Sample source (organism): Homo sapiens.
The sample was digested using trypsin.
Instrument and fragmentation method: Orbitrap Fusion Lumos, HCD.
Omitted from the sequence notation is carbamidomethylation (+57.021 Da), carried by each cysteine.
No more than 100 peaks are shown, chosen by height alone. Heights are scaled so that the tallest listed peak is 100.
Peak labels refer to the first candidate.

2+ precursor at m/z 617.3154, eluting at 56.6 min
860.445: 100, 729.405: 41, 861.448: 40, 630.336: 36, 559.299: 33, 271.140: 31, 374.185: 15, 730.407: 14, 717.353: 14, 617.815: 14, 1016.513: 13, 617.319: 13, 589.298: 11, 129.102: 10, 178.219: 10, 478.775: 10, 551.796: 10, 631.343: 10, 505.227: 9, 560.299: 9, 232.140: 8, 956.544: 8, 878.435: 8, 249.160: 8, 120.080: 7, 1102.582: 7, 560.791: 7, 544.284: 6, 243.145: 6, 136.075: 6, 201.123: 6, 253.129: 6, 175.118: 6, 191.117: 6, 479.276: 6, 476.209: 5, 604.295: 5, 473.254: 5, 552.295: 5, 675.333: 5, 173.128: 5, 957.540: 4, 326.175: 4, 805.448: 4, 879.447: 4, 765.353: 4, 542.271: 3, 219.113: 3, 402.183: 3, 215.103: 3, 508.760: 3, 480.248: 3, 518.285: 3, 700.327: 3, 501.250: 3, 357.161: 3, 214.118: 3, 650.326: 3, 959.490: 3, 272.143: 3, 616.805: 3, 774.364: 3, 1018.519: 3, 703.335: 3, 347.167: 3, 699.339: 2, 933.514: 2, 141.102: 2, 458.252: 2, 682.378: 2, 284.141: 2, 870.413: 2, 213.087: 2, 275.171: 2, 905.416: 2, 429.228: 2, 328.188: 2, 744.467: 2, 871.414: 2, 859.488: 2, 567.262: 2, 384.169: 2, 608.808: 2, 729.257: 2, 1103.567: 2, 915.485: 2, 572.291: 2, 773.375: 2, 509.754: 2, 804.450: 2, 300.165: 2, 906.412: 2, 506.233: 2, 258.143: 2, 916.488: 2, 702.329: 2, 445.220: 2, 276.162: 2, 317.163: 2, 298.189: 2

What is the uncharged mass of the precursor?
In daltons, 1232.616, from (m/z − 1.00728) × 2.

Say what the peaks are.
175.118: y1+, 559.299: y4+, 630.336: y5+, 729.405: y6+, 860.445: y7+, 1102.582: y8+, 551.796: y8++, 374.185: b2+, 505.227: b3+, 604.295: b4+, 675.333: b5+, 445.220: y3-NH3+, 542.271: y4-NH3+, 357.161: b2-NH3+, 608.808: precursor-NH3++, 617.319: precursor++, 284.141: PW internal, 473.254: K(+114.04)MV internal, 506.233: b3+ 13C, 552.295: y8++ 13C, 560.299: y4+ 13C, 617.815: precursor++ 13C, 631.343: y5+ 13C, 730.407: y6+ 13C, 861.448: y7+ 13C

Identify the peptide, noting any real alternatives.
* MK(+114.04)MVAPWTR 0.99

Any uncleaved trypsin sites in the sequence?
Zero.